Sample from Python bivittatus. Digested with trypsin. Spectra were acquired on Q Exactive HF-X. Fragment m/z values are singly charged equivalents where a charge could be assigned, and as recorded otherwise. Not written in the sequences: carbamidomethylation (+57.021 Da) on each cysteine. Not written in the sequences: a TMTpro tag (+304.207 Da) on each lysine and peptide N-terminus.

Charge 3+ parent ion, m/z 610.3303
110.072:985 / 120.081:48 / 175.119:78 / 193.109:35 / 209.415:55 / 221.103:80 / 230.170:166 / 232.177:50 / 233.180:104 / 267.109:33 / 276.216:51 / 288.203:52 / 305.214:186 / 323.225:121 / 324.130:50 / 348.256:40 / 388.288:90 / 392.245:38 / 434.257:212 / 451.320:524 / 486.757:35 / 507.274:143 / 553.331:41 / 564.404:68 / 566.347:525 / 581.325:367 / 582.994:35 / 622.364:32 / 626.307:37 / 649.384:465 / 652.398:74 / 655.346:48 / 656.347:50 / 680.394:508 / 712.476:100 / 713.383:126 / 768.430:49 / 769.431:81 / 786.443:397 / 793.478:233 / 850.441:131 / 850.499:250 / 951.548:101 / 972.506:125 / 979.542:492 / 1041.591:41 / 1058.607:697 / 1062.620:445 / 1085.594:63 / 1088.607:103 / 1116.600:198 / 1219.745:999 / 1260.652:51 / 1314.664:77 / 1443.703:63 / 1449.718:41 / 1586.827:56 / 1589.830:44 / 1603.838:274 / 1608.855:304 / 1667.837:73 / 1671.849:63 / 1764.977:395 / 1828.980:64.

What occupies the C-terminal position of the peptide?
Lysine, written K.

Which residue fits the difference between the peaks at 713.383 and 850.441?
Gap of 137.058 observed, consistent with residue mass 137.059 for histidine (H).

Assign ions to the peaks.
  451.320 y1 +K
  566.347 y2 +D
  713.383 y3 +M(ox)
  850.441 y4 +H
  434.257 b1 +E
  581.325 b2 +F
  680.394 b3 +V
  793.478 b4 +L
  850.499 b5 +G
  979.542 b6 +E
  1116.600 b7 +H
  649.384 y3-CH4SO
  786.443 y4-CH4SO
  972.506 y6-CH4SO
  1085.594 y7-CH4SO
  1314.664 b9-CH4SO
  553.331 a2
  652.398 a3
  951.548 a6
  1088.607 a7
  1828.980 precursor
  267.109 EH internal
  324.130 GEH internal
  110.072 immonium H
  120.081 immonium F
  305.214 whole tag

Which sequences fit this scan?
EFVLGEHM(ox)DK (prob. 99%)